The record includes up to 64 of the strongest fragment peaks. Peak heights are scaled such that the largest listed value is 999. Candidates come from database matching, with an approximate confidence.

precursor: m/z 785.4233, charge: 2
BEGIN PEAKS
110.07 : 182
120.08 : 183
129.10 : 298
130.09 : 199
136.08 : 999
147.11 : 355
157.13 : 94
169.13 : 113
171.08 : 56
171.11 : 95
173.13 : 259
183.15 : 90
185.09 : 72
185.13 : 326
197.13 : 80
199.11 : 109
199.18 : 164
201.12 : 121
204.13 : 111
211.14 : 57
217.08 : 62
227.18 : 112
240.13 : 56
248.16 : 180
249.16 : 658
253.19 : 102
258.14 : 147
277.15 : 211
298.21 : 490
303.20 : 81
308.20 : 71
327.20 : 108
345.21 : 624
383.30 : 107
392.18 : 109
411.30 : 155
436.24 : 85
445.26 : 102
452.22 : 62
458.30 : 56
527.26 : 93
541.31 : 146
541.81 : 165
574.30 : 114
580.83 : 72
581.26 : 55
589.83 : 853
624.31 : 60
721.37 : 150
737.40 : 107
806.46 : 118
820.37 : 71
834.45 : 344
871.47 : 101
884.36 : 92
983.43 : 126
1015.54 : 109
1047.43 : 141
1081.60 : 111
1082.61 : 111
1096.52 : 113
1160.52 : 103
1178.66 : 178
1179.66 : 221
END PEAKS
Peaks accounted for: 147.11 is y1+ +K, 248.16 is y2+ +T, 345.21 is y3+ +P, 458.30 is y4+ +L, 871.47 is y7+ +HEF, 436.24 is y7++, 1081.60 is y9+ +PL, 541.31 is y9++, 1178.66 is y10+ +P, 589.83 is y10++, 277.15 is b2+ +YL, 392.18 is b3+ +D, 129.10 is y1-H2O+, 130.09 is y1-NH3+, 327.20 is y3-H2O+, 580.83 is y10-H2O++, 249.16 is a2+, 171.11 is PT-CO internal, 183.15 is PL-CO internal, 199.11 is PT internal, 211.14 is PL internal, 308.20 is PPL internal, 445.26 is PPLH internal, 527.26 is LHEF internal, 574.30 is PPLHE internal, 624.31 is PLHEF internal, 721.37 is PPLHEF internal, 737.40 is PLHEFL internal, 110.07 is Imm-H, 120.08 is Imm-F, 136.08 is Imm-Y, 541.81 is y9++ isotope, 1082.61 is y9+ isotope, 1179.66 is y10+ isotope
Proposed peptide: YLDPPLHEFLPTK, 0.99
PTMs: none
Formula: C76H112N16O20
Cleavages seen: 8 of 12
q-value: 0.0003

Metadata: Protease: trypsin. How were the spectra acquired? On Q Exactive, using HCD.